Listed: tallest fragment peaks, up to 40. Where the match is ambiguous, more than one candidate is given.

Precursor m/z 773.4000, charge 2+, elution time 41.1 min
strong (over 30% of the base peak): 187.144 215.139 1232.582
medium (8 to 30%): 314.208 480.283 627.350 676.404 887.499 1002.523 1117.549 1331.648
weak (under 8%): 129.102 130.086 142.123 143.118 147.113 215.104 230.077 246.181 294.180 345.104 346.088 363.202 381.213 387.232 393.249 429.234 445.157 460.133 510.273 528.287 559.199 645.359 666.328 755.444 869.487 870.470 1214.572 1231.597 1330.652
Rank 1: TLVDDDNPPVSFVK
Confidence in the match: 90%
Other possibilities: none in contention
Mods: none | Formula: C69H108N16O24 | Calculated mass: 1544.7722 Da | Error: +8.5 ppm | Intensity explained: 95% | Organism: Homo sapiens | Order taken from the database: T1-L2, P9-V10
Peak assignments:
129.102	y1-H2O
130.086	y1-NH3
147.113	y1
187.144	a2
215.104	internal-VD
215.139	b2
230.077	internal-DN
246.181	y2
294.180	internal-PPV
314.208	b3
345.104	internal-DDN
346.088	internal-DDD
381.213	internal-PPVS
387.232	y7^2+
393.249	y3
429.234	b4
445.157	internal-VDDD
460.133	internal-DDDN
480.283	y4
627.350	internal-PPVSFV
666.328	y12^2+
676.404	y6
755.444	y7-H2O
869.487	y8-H2O
870.470	y8-NH3
887.499	y8
1002.523	y9
1117.549	y10
1214.572	y11-H2O
1232.582	y11
1331.648	y12

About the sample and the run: The sample comes from Homo sapiens. Peptides were generated by digestion with trypsin. The spectra were recorded with HCD fragmentation.